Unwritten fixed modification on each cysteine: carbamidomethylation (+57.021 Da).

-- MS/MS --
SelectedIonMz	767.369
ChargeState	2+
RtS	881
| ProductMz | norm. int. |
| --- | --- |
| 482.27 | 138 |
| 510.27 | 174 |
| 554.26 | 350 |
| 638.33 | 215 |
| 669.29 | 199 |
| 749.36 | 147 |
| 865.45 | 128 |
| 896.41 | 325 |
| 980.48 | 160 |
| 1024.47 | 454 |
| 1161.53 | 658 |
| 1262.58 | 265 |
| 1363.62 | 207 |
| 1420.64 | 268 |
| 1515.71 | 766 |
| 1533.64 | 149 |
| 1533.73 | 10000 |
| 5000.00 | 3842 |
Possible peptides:
* LGTTHQQVDEYSR | very strong, 99%
Monoisotopic mass: 1532.7219 Da | Bond coverage: 8 of 12 | Observed mass: 1532.723 Da
Identified fragments: 482.27 a5, 510.27 b5, 554.26 y4, 638.33 b6, 669.29 y5, 749.36 b7-NH3, 865.45 b8, 896.41 y7, 980.48 b9, 1024.47 y8, 1161.53 y9, 1262.58 y10, 1363.62 y11, 1420.64 y12, 1533.73 precursor

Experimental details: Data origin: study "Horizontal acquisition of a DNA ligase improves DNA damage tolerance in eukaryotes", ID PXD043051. Sample species: Adineta vaga. Sample conditions: material: whole animal soluble protein extract. The protein sample was treated with trypsin for digestion. Instrument: timsTOF Pro.